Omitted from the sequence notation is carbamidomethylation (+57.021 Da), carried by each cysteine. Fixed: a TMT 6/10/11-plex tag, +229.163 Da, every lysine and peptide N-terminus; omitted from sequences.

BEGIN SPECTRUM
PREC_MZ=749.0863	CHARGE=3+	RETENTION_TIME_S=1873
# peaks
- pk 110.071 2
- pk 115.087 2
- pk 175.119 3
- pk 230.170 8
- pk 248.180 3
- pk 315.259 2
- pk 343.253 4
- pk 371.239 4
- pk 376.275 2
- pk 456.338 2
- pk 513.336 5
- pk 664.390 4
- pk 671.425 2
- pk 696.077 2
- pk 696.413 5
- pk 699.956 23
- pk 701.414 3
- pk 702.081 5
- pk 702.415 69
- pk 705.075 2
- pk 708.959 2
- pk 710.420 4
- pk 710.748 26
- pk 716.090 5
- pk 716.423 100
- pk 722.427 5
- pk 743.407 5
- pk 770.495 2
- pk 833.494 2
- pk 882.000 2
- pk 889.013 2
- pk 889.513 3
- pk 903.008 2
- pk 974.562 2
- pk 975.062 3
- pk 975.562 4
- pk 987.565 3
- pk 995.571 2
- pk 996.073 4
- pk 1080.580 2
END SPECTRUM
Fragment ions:
175.119	y(1)+
371.239	y(3)+
343.253	b(1)+
456.338	b(2)+
671.425	b(4)+
770.495	b(5)+
513.336	b(7)++
903.008	y(16)-H3PO4++
889.013	b(14)-H3PO4++
315.259	a(1)+
716.423	prec-H3PO4+++
743.407	prec-NH3+++
230.170	intact tag
889.513	b(14)-H3PO4++ isotope
Putative peptide: LLSQVVRPQETARS(ph)PVR, probability 80%; else LLSQVVRPQET(ph)ARSPVR, probability 5%
The peaks do not settle the modification site.
Protein: Zinc finger CCCH domain-containing protein 13 isoform X1 (zc3h13, A0AC58J6R4)
Precursor neutral mass: 2244.237 Da

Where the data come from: Material from Danio rerio was analysed. The digesting enzyme was trypsin. The peptide ions were fragmented by HCD; the mass spectrometer was Q Exactive Plus.